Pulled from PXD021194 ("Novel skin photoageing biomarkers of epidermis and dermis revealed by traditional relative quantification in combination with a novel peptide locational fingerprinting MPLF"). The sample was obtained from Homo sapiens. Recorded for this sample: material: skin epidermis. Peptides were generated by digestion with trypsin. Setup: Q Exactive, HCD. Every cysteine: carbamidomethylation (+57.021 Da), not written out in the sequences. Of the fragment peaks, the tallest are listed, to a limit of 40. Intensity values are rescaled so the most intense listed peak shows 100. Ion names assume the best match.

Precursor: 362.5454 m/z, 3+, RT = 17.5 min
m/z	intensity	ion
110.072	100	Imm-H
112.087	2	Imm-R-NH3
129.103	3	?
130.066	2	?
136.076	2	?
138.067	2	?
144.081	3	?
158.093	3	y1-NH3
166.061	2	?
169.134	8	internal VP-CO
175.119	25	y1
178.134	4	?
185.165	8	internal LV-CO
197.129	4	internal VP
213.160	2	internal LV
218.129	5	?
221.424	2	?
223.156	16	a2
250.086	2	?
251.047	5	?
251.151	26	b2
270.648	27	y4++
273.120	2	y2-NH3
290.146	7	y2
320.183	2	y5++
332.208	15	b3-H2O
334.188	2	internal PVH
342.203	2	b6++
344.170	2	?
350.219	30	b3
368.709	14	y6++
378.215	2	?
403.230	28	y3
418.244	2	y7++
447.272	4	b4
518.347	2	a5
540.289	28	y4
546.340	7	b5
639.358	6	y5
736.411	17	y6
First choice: HLVPVHLDR
P(correct): 99%
Elemental formula: C49H80N16O12
Precursor error: +0.2 ppm
Share of listed intensity explained: 91%
Bond coverage: 7 of 8
Source protein: Ribonuclease 7 (RNASE7, Q9H1E1)
Residues: 146-154
Specificity: one end was not made by the enzyme